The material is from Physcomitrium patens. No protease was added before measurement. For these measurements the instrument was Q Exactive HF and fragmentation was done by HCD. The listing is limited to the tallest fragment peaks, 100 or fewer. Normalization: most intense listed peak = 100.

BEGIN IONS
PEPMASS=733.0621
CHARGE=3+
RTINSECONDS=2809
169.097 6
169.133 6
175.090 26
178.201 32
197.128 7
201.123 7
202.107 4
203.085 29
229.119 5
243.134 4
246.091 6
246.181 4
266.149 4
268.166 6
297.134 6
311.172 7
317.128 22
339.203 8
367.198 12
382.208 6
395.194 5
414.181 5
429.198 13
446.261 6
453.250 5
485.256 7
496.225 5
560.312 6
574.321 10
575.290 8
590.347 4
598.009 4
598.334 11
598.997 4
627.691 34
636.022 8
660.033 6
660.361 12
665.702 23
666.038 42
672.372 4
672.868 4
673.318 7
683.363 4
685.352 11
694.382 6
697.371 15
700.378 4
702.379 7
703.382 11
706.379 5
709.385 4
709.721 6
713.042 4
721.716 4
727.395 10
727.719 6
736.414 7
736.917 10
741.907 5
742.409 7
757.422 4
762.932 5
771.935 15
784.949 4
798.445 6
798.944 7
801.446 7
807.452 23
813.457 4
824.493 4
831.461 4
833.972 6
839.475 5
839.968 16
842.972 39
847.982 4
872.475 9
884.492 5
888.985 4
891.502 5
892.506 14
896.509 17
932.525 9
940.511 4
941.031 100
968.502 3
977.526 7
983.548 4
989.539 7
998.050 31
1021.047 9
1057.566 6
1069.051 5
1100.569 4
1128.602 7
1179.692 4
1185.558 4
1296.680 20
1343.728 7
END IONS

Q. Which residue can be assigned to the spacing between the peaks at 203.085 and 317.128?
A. Here the gap is 114.043, a match for asparagine (N) with its residue mass of 114.043.

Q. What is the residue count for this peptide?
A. 23 residues long.

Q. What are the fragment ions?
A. 446.261 [y4], 574.321 [y6 +GA], 702.379 [y7 +Q], 801.446 [y8 +V], 1057.566 [y11 +GQA], 1128.602 [y12 +A], 1343.728 [y14 +SK], 672.372 [y14²⁺], 736.414 [y15²⁺ +K], 771.935 [y16²⁺ +A], 807.452 [y17²⁺ +A], 842.972 [y18²⁺ +A], 892.506 [y19²⁺ +V], 941.031 [y20²⁺ +P], 627.691 [y20³⁺], 998.050 [y21²⁺ +N], 665.702 [y21³⁺], 709.385 [y22³⁺ +M], 203.085 [b2 +AM], 317.128 [b3 +N], 414.181 [b4 +P], 940.511 [b20²⁺], 685.352 [y7-NH3], 762.932 [y16-H2O²⁺], 798.445 [y17-H2O²⁺], 798.944 [y17-NH3²⁺], 833.972 [y18-H2O²⁺], 932.525 [y20-NH3²⁺], 989.539 [y21-NH3²⁺], 496.225 [b5-NH3], 175.090 [a2], 727.395 [p-NH3³⁺], 169.133 [internal PV-CO], 197.128 [internal PV], 201.123 [internal DL-CO], 229.119 [internal DL], 246.091 [internal MN], 268.166 [internal PVA], 311.172 [internal NPV], 339.203 [internal PVAA], 382.208 [internal NPVA], 666.038 [y21³⁺ M+1], 672.868 [y14²⁺ M+1], 709.721 [y22³⁺ M+1], 736.917 [y15²⁺ M+1]

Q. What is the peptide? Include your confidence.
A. AMNPVAAAKSKAGQAVQGAKDLA
Estimated probability: 99%